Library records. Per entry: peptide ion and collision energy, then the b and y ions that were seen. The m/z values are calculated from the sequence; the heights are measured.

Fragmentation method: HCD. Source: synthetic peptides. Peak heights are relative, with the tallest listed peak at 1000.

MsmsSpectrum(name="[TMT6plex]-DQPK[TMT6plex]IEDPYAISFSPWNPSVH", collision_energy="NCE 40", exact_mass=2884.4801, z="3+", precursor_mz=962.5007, ions={
    1284.72: (100, "b7"),
    1169.69: (20, "b6"),
    1040.65: (10, "b5"),
    1025.55: (10, "b14 2+"),
    927.57: (30, "b4"),
    908.50: (60, "b12 2+"),
    864.98: (90, "b11 2+"),
    836.40: (20, "y7"),
    808.44: (300, "b10 2+"),
    772.92: (200, "b9 2+"),
    691.39: (80, "b8 2+"),
    642.86: (1000, "b7 2+"),
    585.35: (120, "b6 2+"),
    570.31: (10, "b3"),
    553.27: (20, "y5"),
    520.83: (90, "b5 2+"),
    473.26: (120, "b2"),
    464.29: (80, "b4 2+"),
    439.23: (190, "y4"),
    345.20: (320, "b1"),
    342.18: (50, "y3"),
    255.15: (120, "y2"),
    156.08: (950, "y1")
})

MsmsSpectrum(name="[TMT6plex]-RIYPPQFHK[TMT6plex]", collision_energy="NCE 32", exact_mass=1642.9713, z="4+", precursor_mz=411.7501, ions={
    984.58: (70, "b6"),
    885.51: (10, "y5"),
    788.46: (10, "y4"),
    662.42: (40, "b3"),
    660.40: (120, "y3"),
    634.86: (10, "b8 2+"),
    566.33: (230, "b7 2+"),
    513.33: (470, "y2"),
    492.80: (1000, "b6 2+"),
    491.79: (170, "y6 2+"),
    443.26: (90, "y5 2+"),
    428.77: (290, "b5 2+"),
    423.57: (20, "b8 3+"),
    386.27: (30, "b1"),
    380.24: (400, "b4 2+"),
    376.28: (980, "y1"),
    331.71: (780, "b3 2+"),
    330.71: (80, "y3 2+"),
    328.19: (10, "y6 3+"),
    257.17: (400, "y2 2+"),
    250.18: (20, "b2 2+"),
    193.64: (60, "b1 2+")
})

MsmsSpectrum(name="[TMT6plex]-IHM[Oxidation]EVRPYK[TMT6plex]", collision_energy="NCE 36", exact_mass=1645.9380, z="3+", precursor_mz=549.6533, ions={
    855.46: (20, "b5"),
    792.49: (30, "y4"),
    756.39: (100, "b4"),
    652.85: (80, "y8 2+"),
    636.39: (650, "y3"),
    627.35: (30, "b3"),
    584.32: (20, "y7 2+"),
    539.34: (90, "y2"),
    510.81: (60, "y6 2+"),
    480.31: (170, "b2"),
    446.28: (1000, "y5 2+"),
    428.23: (30, "b5 2+"),
    396.75: (30, "y4 2+"),
    378.70: (90, "b4 2+"),
    376.28: (270, "y1"),
    343.25: (280, "b1"),
    318.70: (140, "y3 2+"),
    314.18: (50, "b3 2+"),
    240.66: (20, "b2 2+")
})

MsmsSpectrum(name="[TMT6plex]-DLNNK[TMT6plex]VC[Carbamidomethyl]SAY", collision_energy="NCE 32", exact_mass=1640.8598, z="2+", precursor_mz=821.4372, ions={
    1302.72: (10, "b7"),
    1297.68: (100, "y9"),
    1184.59: (70, "y8"),
    1142.69: (60, "b6"),
    1070.55: (60, "y7"),
    1043.62: (40, "b5"),
    956.51: (50, "y6"),
    730.90: (1000, "b9 2+"),
    695.38: (780, "b8 2+"),
    686.37: (180, "b4"),
    651.87: (660, "b7 2+"),
    571.85: (650, "b6 2+"),
    522.32: (400, "b5 2+"),
    500.18: (50, "y4"),
    458.28: (140, "b2"),
    345.20: (440, "b1"),
    253.12: (10, "y2"),
    182.08: (20, "y1")
})

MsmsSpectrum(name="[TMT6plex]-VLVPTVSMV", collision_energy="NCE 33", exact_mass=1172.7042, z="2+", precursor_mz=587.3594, ions={
    1056.63: (10, "b8"),
    925.59: (210, "b7"),
    838.56: (130, "b6"),
    739.49: (320, "b5"),
    633.33: (20, "y6"),
    541.39: (1000, "b3"),
    442.32: (140, "b2"),
    336.16: (40, "y3"),
    329.24: (50, "b1"),
    249.13: (170, "y2"),
    118.09: (20, "y1")
})